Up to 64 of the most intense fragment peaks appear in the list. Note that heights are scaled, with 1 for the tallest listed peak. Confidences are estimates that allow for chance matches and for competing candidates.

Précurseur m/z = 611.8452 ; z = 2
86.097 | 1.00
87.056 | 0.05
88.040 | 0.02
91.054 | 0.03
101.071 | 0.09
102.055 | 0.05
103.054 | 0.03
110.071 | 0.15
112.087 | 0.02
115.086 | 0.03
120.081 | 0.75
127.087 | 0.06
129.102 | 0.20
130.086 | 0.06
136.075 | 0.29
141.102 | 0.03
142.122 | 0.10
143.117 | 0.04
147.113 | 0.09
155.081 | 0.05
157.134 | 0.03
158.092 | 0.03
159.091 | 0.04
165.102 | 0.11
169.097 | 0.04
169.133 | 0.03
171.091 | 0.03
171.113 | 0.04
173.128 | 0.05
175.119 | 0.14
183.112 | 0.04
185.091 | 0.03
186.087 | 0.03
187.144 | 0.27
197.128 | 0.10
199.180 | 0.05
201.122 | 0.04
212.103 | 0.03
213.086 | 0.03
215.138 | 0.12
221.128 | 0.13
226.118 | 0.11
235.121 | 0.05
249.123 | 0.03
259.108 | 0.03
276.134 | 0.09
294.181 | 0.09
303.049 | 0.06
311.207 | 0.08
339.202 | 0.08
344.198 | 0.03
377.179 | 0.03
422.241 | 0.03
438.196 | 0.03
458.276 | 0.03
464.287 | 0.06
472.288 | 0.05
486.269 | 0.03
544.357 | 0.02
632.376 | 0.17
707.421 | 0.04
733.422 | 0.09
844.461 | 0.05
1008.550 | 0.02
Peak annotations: 86.10 imm. L/I; 101.07 imm. Q; 120.08 imm. F; 129.10 y1-18; 130.09 y1-17; 141.10 int(PA-28); 143.12 int(GL-28); 147.11 y1; 169.10 int(PA); 171.11 int(GL); 187.14 a2; 197.13 b2-18; 215.14 b2; 221.13 int(TF-28); 226.12 int(PAG); 249.12 int(TF); 276.13 int(FQ); 294.18 y2; 339.20 int(PAGL); 344.20 b3-18; 377.18 int(TFQ); 422.24 y8-18^2; 464.29 y4; 486.27 int(PAGLF); 632.38 y6; 733.42 y7; 844.46 y8-17; 1008.55 y9
Peptide: ITFQTPAGLFK 99%
Modifications: none
Theoretical neutral mass: 1221.6758 Da
Share of listed intensity explained: 66%
Backbone bonds with an ion: 6 of 10
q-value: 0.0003
Precursor neutral mass: 1221.676 Da
Residues the ladder does not order: I1-T2, F3-Q4, P6-A7, G8-L9

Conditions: Enzyme: trypsin. Fragmented using HCD.